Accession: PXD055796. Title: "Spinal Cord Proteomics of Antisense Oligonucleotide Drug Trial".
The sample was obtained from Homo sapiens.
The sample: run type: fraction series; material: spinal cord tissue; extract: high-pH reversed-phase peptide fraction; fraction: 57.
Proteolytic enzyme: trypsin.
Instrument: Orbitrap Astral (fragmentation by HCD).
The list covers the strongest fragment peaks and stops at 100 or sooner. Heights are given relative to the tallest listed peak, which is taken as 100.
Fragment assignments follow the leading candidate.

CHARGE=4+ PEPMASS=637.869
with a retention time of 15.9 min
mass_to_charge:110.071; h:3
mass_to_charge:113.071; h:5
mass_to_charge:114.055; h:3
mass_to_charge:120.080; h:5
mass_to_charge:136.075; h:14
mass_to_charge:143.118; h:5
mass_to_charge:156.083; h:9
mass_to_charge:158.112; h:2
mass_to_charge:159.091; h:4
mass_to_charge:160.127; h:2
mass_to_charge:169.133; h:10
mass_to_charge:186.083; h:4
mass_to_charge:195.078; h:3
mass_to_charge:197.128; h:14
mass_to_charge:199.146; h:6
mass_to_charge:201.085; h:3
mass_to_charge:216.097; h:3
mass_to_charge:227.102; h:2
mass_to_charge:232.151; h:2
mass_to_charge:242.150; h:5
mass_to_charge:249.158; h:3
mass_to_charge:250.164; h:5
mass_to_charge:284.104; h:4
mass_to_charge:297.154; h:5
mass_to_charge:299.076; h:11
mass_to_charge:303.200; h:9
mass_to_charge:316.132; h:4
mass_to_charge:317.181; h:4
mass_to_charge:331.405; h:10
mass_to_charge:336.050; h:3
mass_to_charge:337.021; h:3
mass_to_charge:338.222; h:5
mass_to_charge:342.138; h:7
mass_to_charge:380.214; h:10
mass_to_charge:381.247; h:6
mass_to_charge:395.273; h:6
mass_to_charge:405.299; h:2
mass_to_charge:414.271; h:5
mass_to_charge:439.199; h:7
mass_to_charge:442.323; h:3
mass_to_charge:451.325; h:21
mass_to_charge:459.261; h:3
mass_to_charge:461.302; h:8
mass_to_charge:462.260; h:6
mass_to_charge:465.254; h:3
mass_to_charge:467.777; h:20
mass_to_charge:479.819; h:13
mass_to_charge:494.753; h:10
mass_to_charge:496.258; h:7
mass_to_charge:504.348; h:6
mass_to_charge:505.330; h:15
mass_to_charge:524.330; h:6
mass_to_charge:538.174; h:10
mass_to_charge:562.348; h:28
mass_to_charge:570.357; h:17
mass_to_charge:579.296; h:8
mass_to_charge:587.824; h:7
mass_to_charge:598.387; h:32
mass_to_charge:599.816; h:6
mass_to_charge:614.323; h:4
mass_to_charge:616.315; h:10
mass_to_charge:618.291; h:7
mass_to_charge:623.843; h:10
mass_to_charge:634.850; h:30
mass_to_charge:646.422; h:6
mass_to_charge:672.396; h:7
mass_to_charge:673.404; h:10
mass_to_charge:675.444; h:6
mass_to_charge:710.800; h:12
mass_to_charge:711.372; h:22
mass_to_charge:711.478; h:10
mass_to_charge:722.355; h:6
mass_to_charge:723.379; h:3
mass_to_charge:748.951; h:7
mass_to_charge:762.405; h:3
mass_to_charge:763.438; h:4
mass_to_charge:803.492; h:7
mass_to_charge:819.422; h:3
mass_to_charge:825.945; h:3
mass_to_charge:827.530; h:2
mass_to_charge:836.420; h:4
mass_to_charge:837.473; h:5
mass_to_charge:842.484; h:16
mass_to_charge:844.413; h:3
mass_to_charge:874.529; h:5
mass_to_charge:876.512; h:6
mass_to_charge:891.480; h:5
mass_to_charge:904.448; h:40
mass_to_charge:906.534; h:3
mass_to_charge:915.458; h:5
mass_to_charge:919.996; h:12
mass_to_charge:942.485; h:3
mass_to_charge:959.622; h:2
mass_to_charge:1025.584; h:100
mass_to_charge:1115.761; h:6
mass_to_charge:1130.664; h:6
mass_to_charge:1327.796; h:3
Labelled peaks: 120.080 -> immonium F; 136.075 -> immonium Y; 451.325 -> y(1)+; 505.330 -> b(2)+; 562.348 -> b(3)+; 598.387 -> y(2)+; 675.444 -> b(4)+; 711.478 -> y(3)+; 803.492 -> b(5)+; 874.529 -> y(4)+; 1130.664 -> b(8)+
Top hit: (tmtpro)-SLGLQMPVVVQSMYIFK(tmtpro) (99%)
Modifications: a TMTpro tag on the N-terminus and a TMTpro tag on K17
Share of listed intensity explained: 18%
Bonds covered: 9 of 16
Taxon: Homo sapiens
Observed mass: 2547.447 Da